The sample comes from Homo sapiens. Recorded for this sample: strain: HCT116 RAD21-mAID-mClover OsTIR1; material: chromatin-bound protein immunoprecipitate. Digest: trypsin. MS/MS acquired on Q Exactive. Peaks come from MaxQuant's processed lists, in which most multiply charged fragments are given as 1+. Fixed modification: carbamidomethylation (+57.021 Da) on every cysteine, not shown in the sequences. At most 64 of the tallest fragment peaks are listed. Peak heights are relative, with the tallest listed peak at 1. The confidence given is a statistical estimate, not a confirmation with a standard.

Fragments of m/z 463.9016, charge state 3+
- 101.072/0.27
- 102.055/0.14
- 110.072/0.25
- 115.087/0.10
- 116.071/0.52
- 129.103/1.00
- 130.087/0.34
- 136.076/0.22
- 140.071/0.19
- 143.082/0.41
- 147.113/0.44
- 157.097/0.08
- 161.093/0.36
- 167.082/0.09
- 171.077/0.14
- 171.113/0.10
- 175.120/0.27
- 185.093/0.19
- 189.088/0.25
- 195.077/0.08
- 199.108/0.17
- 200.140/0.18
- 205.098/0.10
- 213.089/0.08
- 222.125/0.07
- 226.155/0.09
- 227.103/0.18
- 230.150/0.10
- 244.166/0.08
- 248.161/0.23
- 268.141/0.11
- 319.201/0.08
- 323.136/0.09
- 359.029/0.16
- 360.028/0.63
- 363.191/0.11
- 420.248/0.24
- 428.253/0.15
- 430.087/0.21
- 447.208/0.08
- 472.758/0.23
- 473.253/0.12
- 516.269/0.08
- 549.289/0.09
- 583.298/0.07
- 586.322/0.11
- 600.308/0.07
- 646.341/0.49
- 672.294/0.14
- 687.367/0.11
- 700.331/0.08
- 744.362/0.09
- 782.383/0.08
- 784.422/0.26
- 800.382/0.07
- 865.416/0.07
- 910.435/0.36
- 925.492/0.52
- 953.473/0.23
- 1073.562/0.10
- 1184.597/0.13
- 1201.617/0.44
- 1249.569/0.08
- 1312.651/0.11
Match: STQRPSSPETATK (very high)
Mods: none | Chemical formula: C56H96N18O23 | Explained intensity: 44% | Cleavages seen: 9 of 12 | Protein: Serine/arginine repetitive matrix protein 2 (SRRM2, Q9UQ35) | Measured neutral mass: 1388.683 Da | Cleavage: one end was not made by the enzyme
Identified fragments:
- 101.072/0.27 [imm(Q)]
- 102.055/0.14 [imm(E)]
- 110.072/0.25 [unassigned]
- 115.087/0.10 [unassigned]
- 116.071/0.52 [y(2)-NH3++]
- 129.103/1.00 [y(1)-H2O]
- 130.087/0.34 [y(1)-NH3]
- 136.076/0.22 [unassigned]
- 140.071/0.19 [unassigned]
- 143.082/0.41 [unassigned]
- 147.113/0.44 [y(1)]
- 157.097/0.08 [unassigned]
- 161.093/0.36 [a(2)]
- 167.082/0.09 [unassigned]
- 171.077/0.14 [b(2)-H2O]
- 171.113/0.10 [unassigned]
- 175.120/0.27 [unassigned]
- 185.093/0.19 [unassigned]
- 189.088/0.25 [b(2)]
- 195.077/0.08 [unassigned]
- 199.108/0.17 [unassigned]
- 200.140/0.18 [unassigned]
- 205.098/0.10 [unassigned]
- 213.089/0.08 [unassigned]
- 222.125/0.07 [unassigned]
- 226.155/0.09 [unassigned]
- 227.103/0.18 [unassigned]
- 230.150/0.10 [y(2)-H2O]
- 244.166/0.08 [unassigned]
- 248.161/0.23 [y(2)]
- 268.141/0.11 [unassigned]
- 319.201/0.08 [y(3)]
- 323.136/0.09 [unassigned]
- 359.029/0.16 [unassigned]
- 360.028/0.63 [unassigned]
- 363.191/0.11 [unassigned]
- 420.248/0.24 [y(4)]
- 428.253/0.15 [unassigned]
- 430.087/0.21 [unassigned]
- 447.208/0.08 [unassigned]
- 472.758/0.23 [unassigned]
- 473.253/0.12 [b(4)]
- 516.269/0.08 [unassigned]
- 549.289/0.09 [y(5)]
- 583.298/0.07 [unassigned]
- 586.322/0.11 [unassigned]
- 600.308/0.07 [unassigned]
- 646.341/0.49 [y(6)]
- 672.294/0.14 [unassigned]
- 687.367/0.11 [unassigned]
- 700.331/0.08 [unassigned]
- 744.362/0.09 [b(7)]
- 782.383/0.08 [unassigned]
- 784.422/0.26 [unassigned]
- 800.382/0.07 [unassigned]
- 865.416/0.07 [unassigned]
- 910.435/0.36 [unassigned]
- 925.492/0.52 [unassigned]
- 953.473/0.23 [unassigned]
- 1073.562/0.10 [y(10)]
- 1184.597/0.13 [y(11)-NH3]
- 1201.617/0.44 [y(11)]
- 1249.569/0.08 [unassigned]
- 1312.651/0.11 [unassigned]